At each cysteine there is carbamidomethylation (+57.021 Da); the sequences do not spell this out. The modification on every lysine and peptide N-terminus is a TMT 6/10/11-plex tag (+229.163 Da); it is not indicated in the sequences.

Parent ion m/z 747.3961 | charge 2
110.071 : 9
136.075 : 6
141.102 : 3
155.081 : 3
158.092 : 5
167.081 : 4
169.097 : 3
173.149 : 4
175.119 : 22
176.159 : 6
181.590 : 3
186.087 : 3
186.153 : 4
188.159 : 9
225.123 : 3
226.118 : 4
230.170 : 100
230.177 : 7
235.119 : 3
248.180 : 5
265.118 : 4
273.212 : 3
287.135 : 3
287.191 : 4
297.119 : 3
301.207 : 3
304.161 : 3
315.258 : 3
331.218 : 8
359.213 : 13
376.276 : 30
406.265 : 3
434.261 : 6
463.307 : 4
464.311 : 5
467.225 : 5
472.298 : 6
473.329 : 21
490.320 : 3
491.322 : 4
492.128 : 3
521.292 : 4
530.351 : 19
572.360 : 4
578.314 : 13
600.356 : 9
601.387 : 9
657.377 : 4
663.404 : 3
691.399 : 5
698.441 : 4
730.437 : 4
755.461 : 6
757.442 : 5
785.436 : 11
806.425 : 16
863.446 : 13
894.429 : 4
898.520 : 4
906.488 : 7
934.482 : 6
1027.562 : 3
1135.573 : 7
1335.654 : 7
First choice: ELQGQLEYER, 0.99
Molecular formula: C62[13C]4H105N16[15N]O22
Calculated mass: 1492.7725 Da
Matched intensity: 44%
Measured neutral mass: 1492.778 Da
Order not fixed by the main ion series: none
Explained peaks:
175.119	y1
304.161	y2
467.225	y3
894.429	y7
1135.573	y9
359.213	b1
472.298	b2
600.356	b3
657.377	b4
785.436	b5
898.520	b6
1027.562	b7
158.092	y1-NH3
287.135	y2-NH3
331.218	a1
572.360	a3
757.442	a5
136.075	imm Y
230.170	cleaved tag

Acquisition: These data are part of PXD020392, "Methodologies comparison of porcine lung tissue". Sample: Sus scrofa domesticus. Experimental condition: material: lung tissue; tmt mix: control and hydrogen sulfide inhalation lung samples; fraction: fraction 4. The protein sample was treated with trypsin for digestion. For these measurements the instrument was Orbitrap Fusion Lumos and fragmentation was done by HCD.